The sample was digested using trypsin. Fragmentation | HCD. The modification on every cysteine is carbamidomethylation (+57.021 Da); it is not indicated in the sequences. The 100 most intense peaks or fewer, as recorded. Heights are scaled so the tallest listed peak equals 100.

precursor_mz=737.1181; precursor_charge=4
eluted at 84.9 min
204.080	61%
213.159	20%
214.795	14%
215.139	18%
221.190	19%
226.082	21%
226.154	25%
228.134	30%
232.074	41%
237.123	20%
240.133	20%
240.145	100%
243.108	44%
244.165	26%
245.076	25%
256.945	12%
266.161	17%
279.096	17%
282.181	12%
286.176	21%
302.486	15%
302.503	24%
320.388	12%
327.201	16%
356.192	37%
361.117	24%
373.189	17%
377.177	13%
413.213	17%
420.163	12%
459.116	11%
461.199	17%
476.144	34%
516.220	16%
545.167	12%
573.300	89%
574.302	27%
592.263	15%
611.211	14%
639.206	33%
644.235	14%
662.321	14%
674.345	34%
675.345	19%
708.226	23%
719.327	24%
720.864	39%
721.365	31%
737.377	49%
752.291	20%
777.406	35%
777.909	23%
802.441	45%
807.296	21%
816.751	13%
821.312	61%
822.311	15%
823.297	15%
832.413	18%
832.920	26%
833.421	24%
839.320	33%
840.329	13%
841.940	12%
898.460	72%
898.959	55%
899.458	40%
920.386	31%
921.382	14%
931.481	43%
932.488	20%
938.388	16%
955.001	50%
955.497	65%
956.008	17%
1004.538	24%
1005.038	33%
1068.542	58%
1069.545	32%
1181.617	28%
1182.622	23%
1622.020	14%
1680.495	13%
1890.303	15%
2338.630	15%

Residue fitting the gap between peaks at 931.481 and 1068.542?
The two peaks differ by 137.061; this matches histidine (H), residue mass 137.059.

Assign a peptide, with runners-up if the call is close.
CAEDYLSVVLNQLCVLHEKTPVSDR
P(correct): 99%
Other candidates: -

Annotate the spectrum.
y5 (573.300) | y15(2+) (898.460) | y16(2+) M+1 (955.497) | b7-H2O (821.312) | a2 (204.080) | y9 (1068.542) | y15(2+) M+1 (898.959) | y16(2+) (955.001) | y7 (802.441) | int NQ (243.108) | y8 (931.481) | b2 (232.074) | y15(2+) M+2 (899.458) | y12(2+) (720.864) | int LNQ (356.192) | y13(2+) (777.406) | y6 (674.345) | b4 (476.144) | b5 (639.206) | y17(2+) M+1 (1005.038) | b7 (839.320) | y9 M+1 (1069.545) | y12(2+) M+1 (721.365) | b8-H2O (920.386) | int LN (228.134) | y10 (1181.617) | y5 M+1 (574.302) | y14-NH3(2+) (832.920) | int ED (245.076) | b3 (361.117) | y14-NH3(2+) M+1 (833.421) | y17(2+) (1004.538) | y13(2+) M+1 (777.909) | y10 M+1 (1182.622) | int SVV (286.176) | y8 M+1 (932.488) | b6 (752.291) | int VL (213.159) | y6 M+1 (675.345) | int DY (279.096) | int LCV (373.189) | b8 (938.388) | int VLN (327.201) | int NQLC (516.220) | b7-H2O M+1 (822.311) | a5 (611.211) | b8-H2O M+1 (921.382) | b7 M+1 (840.329) | y3 (377.177)